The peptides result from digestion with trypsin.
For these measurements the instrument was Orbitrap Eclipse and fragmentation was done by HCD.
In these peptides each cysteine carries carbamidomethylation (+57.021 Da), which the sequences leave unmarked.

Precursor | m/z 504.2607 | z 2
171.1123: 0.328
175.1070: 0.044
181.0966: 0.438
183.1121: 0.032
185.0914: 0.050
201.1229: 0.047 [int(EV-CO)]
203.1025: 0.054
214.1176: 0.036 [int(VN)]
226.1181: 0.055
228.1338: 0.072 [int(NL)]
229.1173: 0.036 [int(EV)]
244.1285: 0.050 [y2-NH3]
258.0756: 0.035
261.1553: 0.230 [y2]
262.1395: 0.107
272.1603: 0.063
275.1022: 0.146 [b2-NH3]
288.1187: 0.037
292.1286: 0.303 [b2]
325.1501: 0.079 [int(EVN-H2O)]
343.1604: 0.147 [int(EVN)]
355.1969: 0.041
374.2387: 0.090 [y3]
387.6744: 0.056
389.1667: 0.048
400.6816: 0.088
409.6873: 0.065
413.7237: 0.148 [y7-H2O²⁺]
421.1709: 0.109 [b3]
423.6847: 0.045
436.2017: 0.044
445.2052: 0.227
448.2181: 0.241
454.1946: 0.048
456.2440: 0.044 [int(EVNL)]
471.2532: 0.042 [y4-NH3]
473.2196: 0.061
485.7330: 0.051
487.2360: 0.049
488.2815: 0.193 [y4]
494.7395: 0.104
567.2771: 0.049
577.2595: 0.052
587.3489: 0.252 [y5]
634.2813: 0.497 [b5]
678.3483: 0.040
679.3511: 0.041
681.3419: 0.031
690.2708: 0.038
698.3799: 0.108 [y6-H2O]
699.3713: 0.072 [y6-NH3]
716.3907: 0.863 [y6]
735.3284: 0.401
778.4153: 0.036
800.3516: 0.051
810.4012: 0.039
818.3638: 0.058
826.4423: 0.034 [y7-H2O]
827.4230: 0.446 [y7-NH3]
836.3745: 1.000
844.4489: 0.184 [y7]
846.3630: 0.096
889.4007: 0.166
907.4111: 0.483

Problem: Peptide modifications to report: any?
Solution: No, there is none to report.

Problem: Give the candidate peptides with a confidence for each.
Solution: YQEVNLNK
Probability: 0.99
Probable co-eluting peptide: VATTGEWDK, charge 2, m/z 503.74; its peaks: b2 171.11; y2 262.14; b3 272.16; y3 448.22; y4 577.26; y6 735.33; y7 836.37; y8 907.41